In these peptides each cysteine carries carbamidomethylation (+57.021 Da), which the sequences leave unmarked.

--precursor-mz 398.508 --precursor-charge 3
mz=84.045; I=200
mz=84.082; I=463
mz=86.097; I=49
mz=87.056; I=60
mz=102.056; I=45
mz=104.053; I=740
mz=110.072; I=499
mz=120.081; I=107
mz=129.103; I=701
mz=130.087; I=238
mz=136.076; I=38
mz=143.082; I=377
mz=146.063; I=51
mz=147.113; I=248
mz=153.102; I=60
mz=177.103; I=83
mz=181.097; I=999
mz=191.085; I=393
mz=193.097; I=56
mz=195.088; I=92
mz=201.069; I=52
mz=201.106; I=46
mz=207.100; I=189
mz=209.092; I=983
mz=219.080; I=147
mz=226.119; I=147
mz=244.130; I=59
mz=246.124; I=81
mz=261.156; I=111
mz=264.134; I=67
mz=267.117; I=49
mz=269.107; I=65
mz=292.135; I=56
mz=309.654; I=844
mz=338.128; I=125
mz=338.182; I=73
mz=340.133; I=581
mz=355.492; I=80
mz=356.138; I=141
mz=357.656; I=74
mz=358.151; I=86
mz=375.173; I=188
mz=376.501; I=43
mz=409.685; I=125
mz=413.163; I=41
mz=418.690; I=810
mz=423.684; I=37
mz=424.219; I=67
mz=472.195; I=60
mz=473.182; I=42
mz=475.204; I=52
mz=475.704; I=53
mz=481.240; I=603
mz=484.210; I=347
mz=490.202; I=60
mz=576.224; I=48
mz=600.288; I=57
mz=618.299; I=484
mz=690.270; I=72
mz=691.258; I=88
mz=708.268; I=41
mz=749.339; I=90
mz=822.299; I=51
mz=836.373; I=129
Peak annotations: 147.113 is y1, 261.156 is y2, 424.219 is y3, 481.240 is y4, 618.299 is y5, 309.654 is y5^2, 749.339 is y6, 375.173 is y6^2, 836.373 is y7, 418.690 is y7^2, 484.210 is y8^2, 355.492 is y9^3, 129.103 is y1-18, 130.087 is y1-17, 244.130 is y2-17, 409.685 is y7-18^2, 475.204 is y8-18^2, 209.092 is b2-18, 340.133 is b3-18, 102.056 is a1, 191.085 is int MS-28, 195.088 is int HG, 201.069 is int MS-18, 219.080 is int MS, 269.107 is int MH, 338.128 is int SMH-18, 356.138 is int SMH, 358.151 is int HGY, 413.163 is int SMHG, 472.195 is int HGYN, 84.045 is imm E-18, 84.082 is imm K-17, 87.056 is imm N, 104.053 is imm M, 110.072 is imm H, 136.076 is imm Y, 475.704 is y8-18^2 M+1
Peptide: EPMSMHGYNK (confidence 99%)
Chemical formula: C50H76N14O16S2
Matched intensity: 76%
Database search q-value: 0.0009
Source protein: Transcription elongation factor GreA (greA, P64275)
Protein's organism: Helicobacter pylori
Observed mass: 1192.502 Da
Stretches of unproven order: none

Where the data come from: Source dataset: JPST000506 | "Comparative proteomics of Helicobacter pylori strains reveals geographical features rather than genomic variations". Sample details: organism: Helicobacter pylori. The proteins had been digested by trypsin.